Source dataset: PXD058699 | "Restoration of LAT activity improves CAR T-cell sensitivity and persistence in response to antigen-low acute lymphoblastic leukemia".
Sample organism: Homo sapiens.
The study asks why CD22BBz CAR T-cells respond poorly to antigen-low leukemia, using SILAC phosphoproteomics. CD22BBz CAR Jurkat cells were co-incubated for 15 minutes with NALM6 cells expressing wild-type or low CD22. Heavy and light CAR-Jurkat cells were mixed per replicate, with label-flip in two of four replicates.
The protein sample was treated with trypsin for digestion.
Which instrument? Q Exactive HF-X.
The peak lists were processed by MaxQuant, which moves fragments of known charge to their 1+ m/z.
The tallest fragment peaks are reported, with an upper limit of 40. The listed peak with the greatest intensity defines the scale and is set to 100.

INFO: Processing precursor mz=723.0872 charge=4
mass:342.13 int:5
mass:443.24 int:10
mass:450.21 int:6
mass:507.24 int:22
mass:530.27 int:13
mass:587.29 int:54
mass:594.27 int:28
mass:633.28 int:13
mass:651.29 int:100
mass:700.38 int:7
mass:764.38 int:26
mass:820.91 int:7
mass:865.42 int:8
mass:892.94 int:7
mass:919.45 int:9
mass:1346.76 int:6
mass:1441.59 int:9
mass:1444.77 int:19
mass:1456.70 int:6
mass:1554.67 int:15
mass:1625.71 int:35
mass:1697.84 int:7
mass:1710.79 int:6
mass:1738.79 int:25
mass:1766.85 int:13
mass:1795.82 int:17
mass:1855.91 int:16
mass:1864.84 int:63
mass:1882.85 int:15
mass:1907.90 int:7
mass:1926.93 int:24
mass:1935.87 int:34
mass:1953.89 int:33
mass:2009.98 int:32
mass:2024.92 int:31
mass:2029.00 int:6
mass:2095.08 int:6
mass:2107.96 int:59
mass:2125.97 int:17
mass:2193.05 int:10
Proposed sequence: LDDS(+79.97)PRGPGQGSGHLAIGSAATLGSGGM(+15.99)AR [0.70] or LDDSPRGPGQGS(+79.97)GHLAIGSAATLGSGGM(+15.99)AR [0.15]
The doubt is over which residue is modified.
Source protein: Arf-GAP with coiled-coil, ANK repeat and PH domain-containing protein 1 (ACAP1, Q15027)
Neutral mass: 2888.320 Da
Labelled peaks (first sequence): {"y4": 450.21, "y5": 507.24, "y6": 594.27, "y7": 651.29, "y8": 764.38, "y9": 865.42, "b14": 1441.59, "b15": 1554.67, "b16": 1625.71, "b17": 1738.79, "b18": 1795.82, "b19": 1882.85, "b20": 1953.89, "b21": 2024.92, "b22": 2125.97, "y5-CH4SO": 443.24, "y6-CH4SO": 530.27, "y7-CH4SO": 587.29, "y7-H2O": 633.28, "y8-CH4SO": 700.38, "b15-H3PO4": 1456.70, "b17-H3PO4++": 820.91, "b18-H3PO4": 1697.84, "b19-H2O": 1864.84, "b19-H3PO4++": 892.94, "b20-H3PO4": 1855.91, "b20-H2O": 1935.87, "b21-H3PO4": 1926.93, "b22-H2O": 2107.96}